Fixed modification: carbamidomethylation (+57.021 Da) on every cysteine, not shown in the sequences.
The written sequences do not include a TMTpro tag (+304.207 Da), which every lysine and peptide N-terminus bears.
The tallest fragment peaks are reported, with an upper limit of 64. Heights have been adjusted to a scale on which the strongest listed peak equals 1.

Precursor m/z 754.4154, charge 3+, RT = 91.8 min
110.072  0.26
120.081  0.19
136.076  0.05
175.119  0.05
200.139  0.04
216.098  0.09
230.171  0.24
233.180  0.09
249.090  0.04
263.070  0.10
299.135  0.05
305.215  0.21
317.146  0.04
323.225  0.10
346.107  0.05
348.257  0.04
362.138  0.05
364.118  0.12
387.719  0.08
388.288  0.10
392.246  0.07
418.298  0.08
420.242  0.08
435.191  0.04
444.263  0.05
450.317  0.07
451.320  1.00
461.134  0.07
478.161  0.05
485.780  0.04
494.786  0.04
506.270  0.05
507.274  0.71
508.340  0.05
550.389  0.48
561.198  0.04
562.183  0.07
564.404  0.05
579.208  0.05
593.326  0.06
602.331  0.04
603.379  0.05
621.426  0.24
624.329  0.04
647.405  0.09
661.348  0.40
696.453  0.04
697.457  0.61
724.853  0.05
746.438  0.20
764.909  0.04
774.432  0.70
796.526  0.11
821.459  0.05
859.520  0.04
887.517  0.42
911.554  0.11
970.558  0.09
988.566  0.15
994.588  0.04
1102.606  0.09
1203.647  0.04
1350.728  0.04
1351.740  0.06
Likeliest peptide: SDPGLLTNTM[Oxidation]DVFVK [0.99]
Modified residues: oxidation on M10
Molecular formula: C88[13C]14H167N19[15N]4O31S
Matched intensity: 70%
Protein: DNA-dependent protein kinase catalytic subunit (PRKDC, P78527)
Location: 3993-4007
Protein's organism: Homo sapiens
Neutral mass: 2260.224 Da
Ion assignments: 451.320: y1+ | 550.389: y2+ | 697.457: y3+ | 796.526: y4+ | 911.554: y5+ | 392.246: b1+ | 507.274: b2+ | 661.348: b4+ | 774.432: b5+ | 887.517: b6+ | 988.566: b7+ | 1102.606: b8+ | 1203.647: b9+ | 994.588: y6-CH4SO+ | 970.558: b7-H2O+ | 746.438: a5+ | 859.520: a6+ | 216.098: internal TN | 249.090: internal TM[Oxidation] | 263.070: internal M[Oxidation]D | 299.135: internal TNT-H2O | 317.146: internal TNT | 346.107: internal TM[Oxidation]D-H2O | 362.138: internal M[Oxidation]DV | 364.118: internal TM[Oxidation]D | 478.161: internal NTM[Oxidation]D | 120.081: imm. F | 305.215: cleaved tag

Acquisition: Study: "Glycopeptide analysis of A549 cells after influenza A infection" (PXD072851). Digest: trypsin. Peptides were fragmented with HCD.